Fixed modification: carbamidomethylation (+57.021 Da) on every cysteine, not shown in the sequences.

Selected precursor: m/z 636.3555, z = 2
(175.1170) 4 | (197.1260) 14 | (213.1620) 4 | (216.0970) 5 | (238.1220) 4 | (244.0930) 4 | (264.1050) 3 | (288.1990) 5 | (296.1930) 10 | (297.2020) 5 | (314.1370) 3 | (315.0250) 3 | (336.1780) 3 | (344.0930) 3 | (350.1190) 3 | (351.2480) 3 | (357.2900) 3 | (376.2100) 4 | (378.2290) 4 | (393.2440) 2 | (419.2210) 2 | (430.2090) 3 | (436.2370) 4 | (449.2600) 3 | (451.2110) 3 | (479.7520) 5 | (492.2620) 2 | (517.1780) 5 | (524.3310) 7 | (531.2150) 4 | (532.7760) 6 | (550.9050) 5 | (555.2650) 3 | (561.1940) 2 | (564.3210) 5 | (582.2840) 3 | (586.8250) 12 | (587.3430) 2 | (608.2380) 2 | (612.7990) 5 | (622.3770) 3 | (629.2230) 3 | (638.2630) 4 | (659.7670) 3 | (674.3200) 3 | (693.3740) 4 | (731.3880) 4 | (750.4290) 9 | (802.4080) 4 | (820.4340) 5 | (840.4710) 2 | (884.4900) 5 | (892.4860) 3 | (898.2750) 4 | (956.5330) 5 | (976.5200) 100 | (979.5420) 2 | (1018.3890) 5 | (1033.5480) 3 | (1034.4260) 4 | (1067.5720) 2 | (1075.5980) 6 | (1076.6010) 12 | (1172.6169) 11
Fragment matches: {"y1": 175.1170, "b2": 197.1260, "b3": 296.1930, "b4": 393.2440, "y8-18^2": 479.7520, "y4": 564.3210, "y10^2": 586.8250, "y6": 750.4290, "y8": 976.5200, "y9": 1075.5980, "y10": 1172.6169}
Likeliest peptide: VPVPESVNFKR
Probability: 0.99
Cleavages seen: 7 of 10 | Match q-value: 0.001 | Precursor neutral mass: 1270.696 Da | Order not fixed by the main ion series: S6-V7, N8-K10

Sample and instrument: The sample is from Triticum aestivum. The sample: strain: Kazanskaya Yubileinaya; material: root tips; extract: water-soluble proteins, in-gel trypsin digest of excised gel band. Protein digestion was performed with trypsin. Tandem mass spectra were obtained on timsTOF Pro 2.